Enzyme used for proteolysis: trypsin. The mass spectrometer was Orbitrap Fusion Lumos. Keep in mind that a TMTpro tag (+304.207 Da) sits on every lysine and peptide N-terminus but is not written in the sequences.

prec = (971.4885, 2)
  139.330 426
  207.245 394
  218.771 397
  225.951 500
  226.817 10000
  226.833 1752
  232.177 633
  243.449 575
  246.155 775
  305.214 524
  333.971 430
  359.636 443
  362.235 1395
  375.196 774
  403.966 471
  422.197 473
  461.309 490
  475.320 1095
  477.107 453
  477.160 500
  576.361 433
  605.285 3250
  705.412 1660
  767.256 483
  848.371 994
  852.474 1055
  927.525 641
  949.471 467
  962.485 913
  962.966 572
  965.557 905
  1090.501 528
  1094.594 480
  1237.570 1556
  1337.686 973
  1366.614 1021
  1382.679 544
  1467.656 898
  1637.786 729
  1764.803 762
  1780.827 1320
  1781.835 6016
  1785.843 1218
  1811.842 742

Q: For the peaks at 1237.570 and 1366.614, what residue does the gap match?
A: The spacing of 129.044 matches glutamate (E), whose residue mass is 129.043.

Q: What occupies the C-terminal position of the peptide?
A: R, arginine.

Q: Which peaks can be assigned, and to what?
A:
mz,ion
246.155,y_2
375.196,y_3
605.285,y_5
848.371,y_7
1090.501,y_9
1237.570,y_10
1366.614,y_11
1467.656,y_12
362.235,b_1
475.320,b_2
576.361,b_3
705.412,b_4
852.474,b_5
965.557,b_6
1094.594,b_7
1337.686,b_9
962.485,precursor-H2O 2+
962.966,precursor-NH3 2+
305.214,tag ion

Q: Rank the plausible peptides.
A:
#1 GITEFIEQDTEEAR, probability 0.99

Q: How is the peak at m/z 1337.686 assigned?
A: m/z: 1337.686 | Ion: b_9 | Description: the first 9 residues (GITEFIEQD), charge 1+

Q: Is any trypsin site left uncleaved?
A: None.